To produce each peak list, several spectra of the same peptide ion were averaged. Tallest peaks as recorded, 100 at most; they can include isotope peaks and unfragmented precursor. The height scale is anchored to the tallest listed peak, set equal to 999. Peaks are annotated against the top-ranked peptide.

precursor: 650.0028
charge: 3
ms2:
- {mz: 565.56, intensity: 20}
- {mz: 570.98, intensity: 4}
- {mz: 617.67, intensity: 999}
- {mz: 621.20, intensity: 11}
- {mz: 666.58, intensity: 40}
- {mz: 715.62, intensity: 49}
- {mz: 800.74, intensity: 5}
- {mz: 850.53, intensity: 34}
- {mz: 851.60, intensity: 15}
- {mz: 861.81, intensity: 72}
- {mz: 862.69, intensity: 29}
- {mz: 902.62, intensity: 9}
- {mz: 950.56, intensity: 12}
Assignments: 850.53: y7, 715.62: y12 2+, 666.58: y12-H3PO4 2+, 861.81: y15-H3PO4 2+, 617.67: precursor-H3PO4 3+, 851.60: y7 isotope
Plausible peptides:
  KKFDS[Phospho]KGKVEFIENAK [90%]
Formula: C85H139N22O28P; Explained intensity: 93%; Backbone bonds with an ion: 2 of 15

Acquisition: Source organism: Plasmodium falciparum. Note that fragmentation was by CID. Fragments were measured at unit resolution, so match them within 0.5 m/z.